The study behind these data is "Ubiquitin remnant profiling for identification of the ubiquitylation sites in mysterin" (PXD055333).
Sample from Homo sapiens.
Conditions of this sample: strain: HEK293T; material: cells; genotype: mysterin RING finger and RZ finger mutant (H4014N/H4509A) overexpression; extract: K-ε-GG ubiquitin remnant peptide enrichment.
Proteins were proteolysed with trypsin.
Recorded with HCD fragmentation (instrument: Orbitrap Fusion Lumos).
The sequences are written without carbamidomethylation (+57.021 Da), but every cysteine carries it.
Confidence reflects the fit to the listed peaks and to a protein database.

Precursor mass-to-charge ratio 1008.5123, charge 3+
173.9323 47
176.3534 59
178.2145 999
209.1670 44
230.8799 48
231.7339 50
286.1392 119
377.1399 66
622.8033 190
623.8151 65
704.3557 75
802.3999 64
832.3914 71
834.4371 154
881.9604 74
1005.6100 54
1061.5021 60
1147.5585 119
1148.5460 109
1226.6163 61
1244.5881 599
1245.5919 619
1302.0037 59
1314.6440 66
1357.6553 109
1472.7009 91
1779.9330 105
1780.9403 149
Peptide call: GLDISNVK[GG]HVINFDLPSDIEEYVHR
Conf.: probable
Calculated mass: 3022.5148 Da | Precursor mass error: +0.1 ppm | Share of listed intensity explained: 47% | Bond coverage: 4 of 24 | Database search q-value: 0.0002 | Neutral mass: 3022.515 Da | Order not fixed by the main ion series: G1-D3, I4-F13, D14-L15, P16-I19, E20-R25
What each peak is: b3 286.1392; y10++ 622.8033; y6 832.3914; b15-NH3++ 881.9604; y10 1244.5881; y10 M+1 1245.5919; y12 1472.7009; b15 1779.9330; b15 M+1 1780.9403